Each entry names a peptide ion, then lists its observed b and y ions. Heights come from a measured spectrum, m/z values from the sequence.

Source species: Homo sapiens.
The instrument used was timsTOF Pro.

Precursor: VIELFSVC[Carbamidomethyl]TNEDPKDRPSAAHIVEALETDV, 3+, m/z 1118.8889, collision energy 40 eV
342.202 62 b(3)
455.286 70 b(4)
463.203 64 y(4)
576.288 77 y(5)
602.355 18 b(5)
689.387 20 b(6)
861.936 18 y(16)(2+)
974.510 70 y(18)(2+)
1032.024 91 y(19)(2+)
1115.544 41 b(20)(2+)
1153.567 100 y(21)(2+)
1240.616 21 b(22)(2+)
1290.150 54 b(23)(2+)
1333.640 18 y(24)(2+)
1354.671 82 b(24)(2+)
1377.156 21 y(25)(2+)
1390.190 18 b(25)(2+)
1450.690 43 y(26)(2+)

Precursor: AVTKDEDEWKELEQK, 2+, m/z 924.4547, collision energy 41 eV
275.171 100 y(2)
404.214 74 y(3)
515.282 78 b(5)
517.298 11 y(4)
644.325 26 b(6)
646.341 42 y(5)
759.352 40 b(7)
774.436 9 y(6)
888.395 27 b(8)
960.515 50 y(7)
1089.557 19 y(8)
1202.569 9 b(10)
1204.584 37 y(9)
1331.611 21 b(11)
1333.627 47 y(10)
1444.695 19 b(12)

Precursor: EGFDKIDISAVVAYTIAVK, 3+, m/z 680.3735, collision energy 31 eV
246.181 62 y(2)
317.218 36 y(3)
347.710 23 y(6)(2+)
432.763 39 y(8)(2+)
449.167 34 b(4)
482.297 17 y(9)(2+)
503.248 40 b(9)(2+)
531.350 70 y(5)
538.767 98 b(10)(2+)
577.262 50 b(5)
588.301 46 b(11)(2+)
637.835 36 b(12)(2+)
673.354 43 b(13)(2+)
675.387 10 y(13)(2+)
690.346 8 b(6)
694.413 100 y(6)
765.451 92 y(7)
805.373 45 b(7)
864.519 77 y(8)
918.457 27 b(8)
963.587 18 y(9)
1005.489 20 b(9)
1034.625 42 y(10)
1076.526 21 b(10)
1121.656 18 y(11)
1175.594 9 b(11)

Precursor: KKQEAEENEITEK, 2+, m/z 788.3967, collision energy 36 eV
276.155 98 y(2)
377.203 67 y(3)
385.256 25 b(3)
490.287 13 y(4)
514.298 58 b(4)
585.336 100 b(5)
619.330 64 y(5)
714.378 26 b(6)
733.373 31 y(6)
843.421 36 b(7)
862.415 53 y(7)
957.464 57 b(8)
991.458 52 y(8)
1062.495 37 y(9)
1086.506 44 b(9)
1199.590 12 b(10)
1319.596 12 y(11)
1429.681 11 b(12)
1447.691 12 y(12)

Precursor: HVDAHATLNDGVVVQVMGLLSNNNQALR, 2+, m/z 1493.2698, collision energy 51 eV
560.258 25 b(5)
732.342 30 b(7)
916.460 100 y(8)
1329.655 27 b(13)
1557.817 73 y(14)